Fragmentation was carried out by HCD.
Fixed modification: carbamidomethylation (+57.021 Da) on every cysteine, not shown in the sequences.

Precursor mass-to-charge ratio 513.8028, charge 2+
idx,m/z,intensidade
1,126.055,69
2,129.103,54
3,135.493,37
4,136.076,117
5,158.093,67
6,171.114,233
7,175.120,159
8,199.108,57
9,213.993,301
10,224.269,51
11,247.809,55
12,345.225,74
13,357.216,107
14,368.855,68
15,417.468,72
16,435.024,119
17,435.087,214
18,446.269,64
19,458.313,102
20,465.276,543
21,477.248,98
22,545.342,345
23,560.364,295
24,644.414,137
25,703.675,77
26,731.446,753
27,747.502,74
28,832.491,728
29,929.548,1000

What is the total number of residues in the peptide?
10 residues in total.

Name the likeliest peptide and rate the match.
PPTSVSLGLR
Probability correct: 0.99

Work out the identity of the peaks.
158.093 = y1-NH3, 171.114 = int LG, 175.120 = y1, 199.108 = int PT, 345.225 = y3, 357.216 = int VSLG, 458.313 = y4, 465.276 = y9²⁺, 545.342 = y5, 644.414 = y6, 731.446 = y7, 832.491 = y8, 929.548 = y9

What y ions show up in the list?
y1, y3, y4, y5, y6, y7, y8 and y9.

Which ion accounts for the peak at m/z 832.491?
Peak at m/z 832.491, assigned y8: the last 8 residues (TSVSLGLR), charge 1+.

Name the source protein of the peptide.
Protein phosphatase EYA1 (EYA1, Q99502), residues 352 to 361.

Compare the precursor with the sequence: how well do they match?
Calculated m/z 513.8007 implies an error of +4.0 ppm.